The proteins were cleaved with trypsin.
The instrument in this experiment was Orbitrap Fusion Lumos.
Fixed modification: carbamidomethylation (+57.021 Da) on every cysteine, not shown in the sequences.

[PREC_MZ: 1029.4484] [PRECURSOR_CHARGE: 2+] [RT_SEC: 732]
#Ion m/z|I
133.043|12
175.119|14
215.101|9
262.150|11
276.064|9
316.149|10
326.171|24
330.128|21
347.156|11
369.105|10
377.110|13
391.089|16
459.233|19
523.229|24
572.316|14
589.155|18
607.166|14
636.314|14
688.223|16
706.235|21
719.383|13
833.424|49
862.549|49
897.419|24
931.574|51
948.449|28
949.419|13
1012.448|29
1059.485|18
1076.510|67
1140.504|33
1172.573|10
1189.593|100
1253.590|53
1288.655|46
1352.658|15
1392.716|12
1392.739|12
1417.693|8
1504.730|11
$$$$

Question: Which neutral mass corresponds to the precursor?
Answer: The neutral mass is 2056.882 Da, from (m/z − 1.00728) × 2.

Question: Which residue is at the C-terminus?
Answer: R, arginine.

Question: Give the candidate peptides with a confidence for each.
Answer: VDDCSEVLQDNFLNM[Oxidation]SR (near certain, 99%)

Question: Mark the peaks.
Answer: 175.119 (y1); 262.150 (y2); 523.229 (y4); 636.314 (y5); 897.419 (y7); 1012.448 (y8); 1140.504 (y9); 1253.590 (y10); 1352.658 (y11); 215.101 (b2); 330.128 (b3); 706.235 (b6); 459.233 (y4-64); 572.316 (y5-64); 719.383 (y6-64); 833.424 (y7-64); 948.449 (y8-64); 1076.510 (y9-64); 1189.593 (y10-64); 1288.655 (y11-64); 1504.730 (y13-64); 688.223 (b6-18); 316.149 (int(SEV)); 377.110 (int(CSE)); 391.089 (int(DDC)); 133.043 (immonium C(cam))

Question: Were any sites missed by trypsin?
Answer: Zero missed sites.

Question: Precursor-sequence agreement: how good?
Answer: Theoretical m/z 1029.4488; mass error -0.4 ppm.

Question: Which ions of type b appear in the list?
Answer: b2, b3 and b6.

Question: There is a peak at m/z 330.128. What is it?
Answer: The peak at m/z 330.128 belongs to b3, i.e. the first 3 residues (VDD), charge 1+.